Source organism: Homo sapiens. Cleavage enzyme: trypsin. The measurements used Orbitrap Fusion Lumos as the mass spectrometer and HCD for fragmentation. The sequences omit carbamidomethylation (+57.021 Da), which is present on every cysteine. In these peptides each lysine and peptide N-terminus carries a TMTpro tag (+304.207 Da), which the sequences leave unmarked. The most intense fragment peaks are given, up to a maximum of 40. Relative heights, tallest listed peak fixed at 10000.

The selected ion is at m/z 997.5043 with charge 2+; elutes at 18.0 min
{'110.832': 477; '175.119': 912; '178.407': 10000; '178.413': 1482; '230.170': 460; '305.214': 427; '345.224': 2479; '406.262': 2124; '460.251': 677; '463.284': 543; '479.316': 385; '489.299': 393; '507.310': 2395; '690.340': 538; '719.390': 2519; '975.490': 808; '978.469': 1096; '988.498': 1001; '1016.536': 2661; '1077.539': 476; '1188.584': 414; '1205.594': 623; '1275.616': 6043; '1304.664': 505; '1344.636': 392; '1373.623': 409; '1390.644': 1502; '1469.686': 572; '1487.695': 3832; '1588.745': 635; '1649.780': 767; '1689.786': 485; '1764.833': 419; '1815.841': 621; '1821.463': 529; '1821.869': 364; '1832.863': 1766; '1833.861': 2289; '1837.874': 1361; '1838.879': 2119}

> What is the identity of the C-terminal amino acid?
R (arginine).

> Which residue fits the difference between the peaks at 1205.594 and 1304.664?
Gap of 99.070 observed, consistent with residue mass 99.068 for valine (V).

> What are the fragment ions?
y1 at 175.12 | y3 at 345.22 | y4 at 460.25 | y6 at 690.34 | y9 at 1016.54 | y11 at 1188.58 | y12 at 1275.62 | y13 at 1390.64 | y14 at 1487.70 | y15 at 1588.75 | b1 at 406.26 | b2 at 507.31 | b4 at 719.39 | b7 at 978.47 | b8 at 1077.54 | b9 at 1205.59 | b10 at 1304.66 | b13 at 1649.78 | y13-NH3 at 1373.62 | y14-H2O at 1469.69 | b2-H2O at 489.30 | a2 at 479.32 | precursor-H2O²⁺ at 988.50 | tag ion at 305.21

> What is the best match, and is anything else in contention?
TTPN[Deamidated]SGDVQVTEDAVR
Chance of being right: 99%

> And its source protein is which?
General transcription factor IIF subunit 1 (GTF2F1, P35269), residues 445 to 460.

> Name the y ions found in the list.
y1, y3, y4, y6, y9, y11, y12, y13, y14 and y15.

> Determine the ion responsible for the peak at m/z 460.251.
The peak at m/z 460.251 belongs to y4, i.e. the last 4 residues (DAVR), charge 1+.

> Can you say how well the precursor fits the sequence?
The calculated value is m/z 997.5035, and the resulting error is +0.8 ppm.